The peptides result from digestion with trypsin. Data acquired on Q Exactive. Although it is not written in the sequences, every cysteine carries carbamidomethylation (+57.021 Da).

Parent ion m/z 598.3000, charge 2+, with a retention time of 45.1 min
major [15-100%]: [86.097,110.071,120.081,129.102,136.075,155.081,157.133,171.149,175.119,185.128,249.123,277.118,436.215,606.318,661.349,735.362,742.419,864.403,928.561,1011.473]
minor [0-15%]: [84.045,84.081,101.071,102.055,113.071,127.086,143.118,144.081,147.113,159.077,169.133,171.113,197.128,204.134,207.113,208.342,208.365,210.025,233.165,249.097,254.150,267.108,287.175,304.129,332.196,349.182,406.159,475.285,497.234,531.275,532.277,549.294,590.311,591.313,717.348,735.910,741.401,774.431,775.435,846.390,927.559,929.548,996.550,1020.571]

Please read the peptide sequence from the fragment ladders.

The precursor is at m/z 598.3000, its charge is 2+, and its neutral mass is 1194.585 Da.

From the C-terminus, the y series, with water plus one proton (19.018) as its origin:
y1 175.119: +156.101 = R
y3 349.182: +174.063 = maybe S + S
y4 436.215: +87.033 = S
y5 549.294: +113.079 = L/I
y6 606.318: +57.024 = G
y7 735.362: +129.044 = E
y8 864.403: +129.041 = E
y9 1011.473: +147.070 = F
Difference between MH+ and the last y ion: 184.12 = a gap that fits A + L/I (order open)

With a proton (1.007) as the starting point, the b ladder from the N-terminus reads:
b2 185.128: +184.121 = a gap that fits A + L/I (order open)
b3 332.196: +147.068 = F

Putting the steps together: [184.121]FEEGLS[174.063]R. This is not a full sequence. Mass does not tell L from I, so L stands for either.

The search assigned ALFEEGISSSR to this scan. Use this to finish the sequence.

The gap of 184.121 is AL, calculated 184.121.
The gap of 174.063 is SS, calculated 174.064.
Its calculated mass is 1194.588 Da, and the precursor gives 1194.585.

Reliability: 99%
Peaks accounted for: F immonium (120.081) | y(6) (606.318) | y(7) (735.362) | y(8) (864.403) | L/I immonium (86.097) | a(2) (157.133) | y(9) (1011.473) | y(4) (436.215) | b(2) (185.128) | internal FE (277.118) | internal FE-CO (249.123) | y(1) (175.119) | E-H2O immonium (84.045) | y(5) (549.294) | y(5)-NH3 (532.277) | b(3) (332.196) | internal FEE (406.159) | y(3) (349.182) | y(8)-H2O (846.390) | internal GI-CO (143.118) | y(7)-H2O (717.348) | E immonium (102.055) | y(9)-H2O++ (497.234) | internal GI (171.113)